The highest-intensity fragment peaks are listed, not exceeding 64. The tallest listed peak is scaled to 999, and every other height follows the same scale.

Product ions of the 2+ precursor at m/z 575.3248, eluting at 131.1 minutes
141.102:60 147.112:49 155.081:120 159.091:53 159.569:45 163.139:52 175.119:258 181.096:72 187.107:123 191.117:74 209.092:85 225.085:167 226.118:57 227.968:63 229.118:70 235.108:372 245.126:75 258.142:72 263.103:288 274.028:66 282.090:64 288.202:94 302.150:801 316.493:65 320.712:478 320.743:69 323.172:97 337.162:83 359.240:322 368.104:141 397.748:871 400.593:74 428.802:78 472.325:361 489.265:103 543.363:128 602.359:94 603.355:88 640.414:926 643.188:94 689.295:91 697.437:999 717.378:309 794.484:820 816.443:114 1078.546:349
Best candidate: [-17.0265]-QPFPGPALAIR (99%)
Calculated monoisotopic mass: 1148.6342 Da | Precursor error: +0.7 ppm | Bonds covered: 9 of 10 | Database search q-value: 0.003 | Stretches of unproven order: Q1-P2
Peak identities:
141.102 60 ?
147.112 49 ?
155.081 120 int PG
159.091 53 ?
159.569 45 ?
163.139 52 ?
175.119 258 y1+
181.096 72 a2+
187.107 123 ?
191.117 74 ?
209.092 85 b2+
225.085 167 ?
226.118 57 int GPA
227.968 63 ?
229.118 70 ?
235.108 372 ?
245.126 75 int PF
258.142 72 ?
263.103 288 ?
274.028 66 ?
282.090 64 ?
288.202 94 y2+
302.150 801 int FPG
316.493 65 ?
320.712 478 y6++
320.743 69 ?
323.172 97 int PGPA
337.162 83 ?
359.240 322 y3+
368.104 141 ?
397.748 871 y8++
400.593 74 ?
428.802 78 ?
472.325 361 y4+
489.265 103 ?
543.363 128 y5+
602.359 94 ?
603.355 88 ?
640.414 926 y6+
643.188 94 ?
689.295 91 ?
697.437 999 y7+
717.378 309 ?
794.484 820 y8+
816.443 114 ?
1078.546 349 ?

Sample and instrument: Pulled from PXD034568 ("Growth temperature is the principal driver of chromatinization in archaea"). Sample details: organism: Methanomassiliicoccus luminyensis; strain: DSM 25720; material: cells; extract: whole cell extract; time: 10 days growth. Cleaved with trypsin. Measured on Q Exactive (HCD).